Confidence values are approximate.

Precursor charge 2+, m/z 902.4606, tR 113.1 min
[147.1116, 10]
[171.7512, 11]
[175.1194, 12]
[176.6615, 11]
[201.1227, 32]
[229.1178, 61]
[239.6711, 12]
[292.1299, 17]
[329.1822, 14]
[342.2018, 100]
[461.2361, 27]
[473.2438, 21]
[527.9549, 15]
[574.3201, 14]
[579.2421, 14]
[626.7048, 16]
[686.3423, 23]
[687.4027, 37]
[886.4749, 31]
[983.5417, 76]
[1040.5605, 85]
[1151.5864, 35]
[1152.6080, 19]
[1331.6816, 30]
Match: DLLMYQGPPDTAEIIK
Confidence: 0.90
Monoisotopic mass: 1802.9124 Da | Error: -3.2 ppm | Matched intensity: 65% | Backbone bonds with an ion: 6 of 15 | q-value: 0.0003 | Protein: Alpha-ketoglutarate dehydrogenase component 4 (KGD4, P82909) | Protein positions: 63-78 | Measured neutral mass: 1802.907 Da | Specificity: one end was not made by the enzyme | Order not fixed by the main ion series: D1-L2, Y5-Q6, P8-I15
Marked peaks: 147.1116 (y1), 201.1227 (a2), 229.1178 (b2), 292.1299 (internal YQ), 342.2018 (b3), 473.2438 (b4), 983.5417 (y9), 1040.5605 (y10), 1151.5864 (y11-NH3), 1331.6816 (y12)

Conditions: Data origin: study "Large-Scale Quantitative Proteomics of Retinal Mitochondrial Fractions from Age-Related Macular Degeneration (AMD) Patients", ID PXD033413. Sample from Homo sapiens. Recorded for this sample: material: retinal pigment epithelium, organelle-enriched fraction; clinical group: early AMD (Minnesota Grading System stage 2). The protein sample was treated with trypsin for digestion. The measurements were made on Orbitrap Fusion Lumos.